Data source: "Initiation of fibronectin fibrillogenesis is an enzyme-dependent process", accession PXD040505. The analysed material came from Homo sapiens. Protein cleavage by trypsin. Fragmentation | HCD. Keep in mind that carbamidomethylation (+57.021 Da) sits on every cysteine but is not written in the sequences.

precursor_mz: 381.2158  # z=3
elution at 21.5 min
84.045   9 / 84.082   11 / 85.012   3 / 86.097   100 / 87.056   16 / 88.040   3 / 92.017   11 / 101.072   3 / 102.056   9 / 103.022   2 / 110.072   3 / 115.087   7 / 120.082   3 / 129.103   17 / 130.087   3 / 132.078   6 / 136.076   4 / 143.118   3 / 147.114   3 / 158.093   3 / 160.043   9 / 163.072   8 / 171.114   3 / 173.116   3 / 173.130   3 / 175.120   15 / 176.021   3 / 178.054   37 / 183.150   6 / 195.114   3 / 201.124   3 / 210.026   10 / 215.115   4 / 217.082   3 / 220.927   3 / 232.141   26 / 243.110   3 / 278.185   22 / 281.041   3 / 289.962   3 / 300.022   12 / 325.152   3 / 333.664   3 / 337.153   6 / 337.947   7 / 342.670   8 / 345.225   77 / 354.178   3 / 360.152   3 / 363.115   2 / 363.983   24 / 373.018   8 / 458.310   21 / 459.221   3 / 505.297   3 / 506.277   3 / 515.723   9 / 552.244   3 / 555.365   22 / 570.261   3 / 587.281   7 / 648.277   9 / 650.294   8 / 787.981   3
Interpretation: NQKSEPLIGR, 0.99
Formula: C48H84N16O16
Precursor error: +0.4 ppm
Explained intensity: 59%
Backbone bonds with an ion: 6 of 9
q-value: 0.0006
Protein match: Fibronectin (FN1, P02751)
Species: Homo sapiens
Neutral mass: 1140.626 Da
Termini: one end was not made by the enzyme
Annotated peaks:
84.045 → immonium E-H2O
84.082 → immonium K-NH3
86.097 → immonium L/I
87.056 → a1
101.072 → immonium Q
102.056 → immonium E
143.118 → int. IG-CO
158.093 → y1-NH3
171.114 → int. IG
173.116 → y3^2+
175.120 → y1
215.115 → a2
217.082 → int. SE
232.141 → y2
243.110 → b2
278.185 → y5^2+
333.664 → b6-H2O^2+
342.670 → b6^2+
345.225 → y3
354.178 → b3-NH3
458.310 → y4
505.297 → y9-H2O^2+
555.365 → y5
587.281 → b5